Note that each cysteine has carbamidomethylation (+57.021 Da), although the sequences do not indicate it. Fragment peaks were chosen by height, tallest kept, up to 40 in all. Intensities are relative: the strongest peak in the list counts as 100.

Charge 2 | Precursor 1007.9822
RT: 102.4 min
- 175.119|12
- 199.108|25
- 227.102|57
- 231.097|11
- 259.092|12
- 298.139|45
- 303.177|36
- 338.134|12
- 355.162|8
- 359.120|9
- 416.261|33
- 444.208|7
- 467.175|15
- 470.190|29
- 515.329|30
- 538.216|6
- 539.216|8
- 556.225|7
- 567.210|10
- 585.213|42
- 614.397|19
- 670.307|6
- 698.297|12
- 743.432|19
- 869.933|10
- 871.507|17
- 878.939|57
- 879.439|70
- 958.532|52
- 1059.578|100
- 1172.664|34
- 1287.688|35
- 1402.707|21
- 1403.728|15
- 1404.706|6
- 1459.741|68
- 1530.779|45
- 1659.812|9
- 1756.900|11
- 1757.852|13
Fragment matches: y1 175.119, y3 303.177, y4 416.261, y5 515.329, y6 614.397, y7 743.432, y8 871.507, y9 958.532, y10 1059.578, y11 1172.664, y12 1287.688, y13 1402.707, y14 1459.741, y15 1530.779, y16 1659.812, y17^2 878.939, b2 259.092, b5 556.225, y17-H2O^2 869.933, b3-H2O 338.134, b4-H2O 467.175, b5-H2O 538.216, a2 231.097, int EP-CO 199.108, int EP 227.102, int PEA 298.139, int PEAG 355.162, int AGDD 359.120, int SQEV 444.208, int PEAGD 470.190, int PEAGDD 585.213, y17^2 M+1 879.439
Peptide call: EEPEAGDDITSQEVVLGAR
Estimated confidence: 0.99
PTMs: none
Molecular formula: C83H135N23O35
Theoretical neutral mass: 2013.9491 Da
Mass error: +0.4 ppm
Share of listed intensity explained: 92%
Backbone bonds with an ion: 16 of 18
Protein: Porin (Bd0459, Q6MQK7)

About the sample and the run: Sample details: organism: Bdellovibrio bacteriovorus; material: cells; extract: whole cell extract; method: Q Exactive, HCD, 120 min gradient. enzyme=trypsin. Frag. method: HCD.